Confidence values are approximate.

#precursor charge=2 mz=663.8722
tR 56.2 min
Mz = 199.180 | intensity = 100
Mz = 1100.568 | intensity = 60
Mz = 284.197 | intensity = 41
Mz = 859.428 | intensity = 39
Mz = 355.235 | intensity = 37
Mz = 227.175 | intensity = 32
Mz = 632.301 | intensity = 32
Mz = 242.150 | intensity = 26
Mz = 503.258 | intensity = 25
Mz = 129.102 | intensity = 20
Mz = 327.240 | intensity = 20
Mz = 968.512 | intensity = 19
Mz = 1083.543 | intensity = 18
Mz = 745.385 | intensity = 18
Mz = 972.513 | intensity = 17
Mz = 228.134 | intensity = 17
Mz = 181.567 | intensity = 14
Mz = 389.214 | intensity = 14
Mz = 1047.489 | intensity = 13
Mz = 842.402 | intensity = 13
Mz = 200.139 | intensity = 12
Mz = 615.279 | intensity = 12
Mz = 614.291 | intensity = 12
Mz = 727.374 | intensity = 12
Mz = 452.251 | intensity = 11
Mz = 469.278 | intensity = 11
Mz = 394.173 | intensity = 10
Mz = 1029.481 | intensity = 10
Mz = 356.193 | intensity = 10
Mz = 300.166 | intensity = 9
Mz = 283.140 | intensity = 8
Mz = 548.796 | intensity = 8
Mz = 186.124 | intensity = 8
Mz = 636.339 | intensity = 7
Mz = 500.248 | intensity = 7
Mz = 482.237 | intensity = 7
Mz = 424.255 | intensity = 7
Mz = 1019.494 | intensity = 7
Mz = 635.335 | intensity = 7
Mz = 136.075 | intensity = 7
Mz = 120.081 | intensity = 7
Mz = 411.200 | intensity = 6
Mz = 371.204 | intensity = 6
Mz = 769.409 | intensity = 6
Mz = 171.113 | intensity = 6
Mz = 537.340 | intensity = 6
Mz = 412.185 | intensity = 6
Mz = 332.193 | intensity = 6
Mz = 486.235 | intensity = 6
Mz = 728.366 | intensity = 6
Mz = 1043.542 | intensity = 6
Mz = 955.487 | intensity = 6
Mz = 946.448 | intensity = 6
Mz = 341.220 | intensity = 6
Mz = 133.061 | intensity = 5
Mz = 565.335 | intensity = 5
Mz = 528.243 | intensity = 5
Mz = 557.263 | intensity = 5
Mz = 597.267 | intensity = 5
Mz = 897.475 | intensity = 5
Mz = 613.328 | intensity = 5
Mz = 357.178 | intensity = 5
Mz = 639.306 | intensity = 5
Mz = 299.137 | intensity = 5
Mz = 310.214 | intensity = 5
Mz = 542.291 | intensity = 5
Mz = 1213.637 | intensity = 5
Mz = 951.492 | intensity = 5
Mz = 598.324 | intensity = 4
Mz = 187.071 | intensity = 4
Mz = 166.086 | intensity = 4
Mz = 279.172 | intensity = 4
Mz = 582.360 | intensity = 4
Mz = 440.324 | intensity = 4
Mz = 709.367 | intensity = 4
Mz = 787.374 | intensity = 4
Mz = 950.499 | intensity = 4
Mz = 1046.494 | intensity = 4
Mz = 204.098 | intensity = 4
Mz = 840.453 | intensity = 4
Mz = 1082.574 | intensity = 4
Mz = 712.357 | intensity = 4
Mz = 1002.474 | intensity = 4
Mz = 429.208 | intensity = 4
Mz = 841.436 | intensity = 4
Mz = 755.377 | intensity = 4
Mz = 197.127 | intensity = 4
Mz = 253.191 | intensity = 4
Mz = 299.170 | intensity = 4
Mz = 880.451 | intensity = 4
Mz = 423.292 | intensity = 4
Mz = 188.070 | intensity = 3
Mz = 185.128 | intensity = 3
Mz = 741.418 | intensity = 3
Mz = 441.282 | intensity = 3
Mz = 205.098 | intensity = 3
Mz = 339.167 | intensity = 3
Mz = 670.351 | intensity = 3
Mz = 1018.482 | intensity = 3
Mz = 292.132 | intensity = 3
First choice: LIGAINIENGKAN
Est. probability: 99%
Mods: none
Theoretical neutral mass: 1325.7303 Da
Precursor mass error: -0.4 ppm
Explained intensity: 65%
From protein: Aconitate hydratase, mitochondrial (ACO2, Q99798)
Residues: 618-630
Neutral mass: 1325.730 Da
Peptide ends: one end was not made by the enzyme
Stretches of unproven order: none
Assignments: 133.061: y1 +N, 204.098: y2 +A, 332.193: y3 +K, 389.214: y4 +G, 503.258: y5 +N, 632.301: y6 +E, 745.385: y7 +I, 859.428: y8 +N, 972.513: y9 +I, 1043.542: y10 +A, 1100.568: y11 +G, 227.175: b2 +LI, 284.197: b3 +G, 355.235: b4 +A, 582.360: b6 +IN, 187.071: y2-NH3, 371.204: y4-H2O, 486.235: y5-NH3, 614.291: y6-H2O, 615.279: y6-NH3, 727.374: y7-H2O, 842.402: y8-NH3, 955.487: y9-NH3, 1083.543: y11-NH3, 598.324: y12-H2O^2, 565.335: b6-NH3, 199.180: a2, 327.240: a4, 171.113: int(IG), 185.128: int(AI), 186.124: int(GK), 200.139: int(KA), 228.134: int(IN), 242.150: int(IGA), 299.170: int(AIN), 300.166: int(NGK), 339.167: int(NIE-H2O), 341.220: int(INI), 356.193: int(GAIN), 357.178: int(NIE), 429.208: int(ENGK)

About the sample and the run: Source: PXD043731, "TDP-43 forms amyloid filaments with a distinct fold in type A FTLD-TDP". Derived from Homo sapiens. Cleavage enzyme: chymotrypsin. Fragmentation was carried out by HCD, with Orbitrap Eclipse as the instrument.